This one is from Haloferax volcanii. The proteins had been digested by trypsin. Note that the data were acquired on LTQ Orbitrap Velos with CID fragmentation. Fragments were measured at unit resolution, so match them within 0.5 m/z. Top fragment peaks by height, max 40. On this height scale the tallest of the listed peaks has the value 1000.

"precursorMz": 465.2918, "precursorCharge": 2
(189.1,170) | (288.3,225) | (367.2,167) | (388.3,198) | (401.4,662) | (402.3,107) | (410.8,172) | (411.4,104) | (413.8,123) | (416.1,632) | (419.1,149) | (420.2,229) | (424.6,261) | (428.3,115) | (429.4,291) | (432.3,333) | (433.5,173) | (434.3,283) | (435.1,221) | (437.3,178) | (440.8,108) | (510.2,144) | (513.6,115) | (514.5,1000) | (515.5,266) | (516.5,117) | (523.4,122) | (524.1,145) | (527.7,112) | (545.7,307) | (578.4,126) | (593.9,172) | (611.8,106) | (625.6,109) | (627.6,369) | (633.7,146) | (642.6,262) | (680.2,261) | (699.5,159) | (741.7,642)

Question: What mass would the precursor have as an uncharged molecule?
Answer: First m/z − 1.00728, then × 2: 928.569 Da.

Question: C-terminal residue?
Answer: Arginine, i.e. R.

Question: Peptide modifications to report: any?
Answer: No.

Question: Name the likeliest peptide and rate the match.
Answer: TSNILILR (0.99)

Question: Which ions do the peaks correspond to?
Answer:
y2 +LR	288.3
y3 +I	401.4
y4 +L	514.5
y5 +I	627.6
y6 +N	741.7
b2 +TS	189.1
b4 +NI	416.1
b6 +LI	642.6
b6-NH3	625.6
y3 M+1	402.3
y4 M+1	515.5

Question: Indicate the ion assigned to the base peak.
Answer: The annotation at m/z 514.5 is y4, which stands for the last 4 residues (LILR), charge 1+.

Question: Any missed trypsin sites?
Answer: It has none.

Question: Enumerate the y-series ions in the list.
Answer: y2, y3, y4, y5 and y6.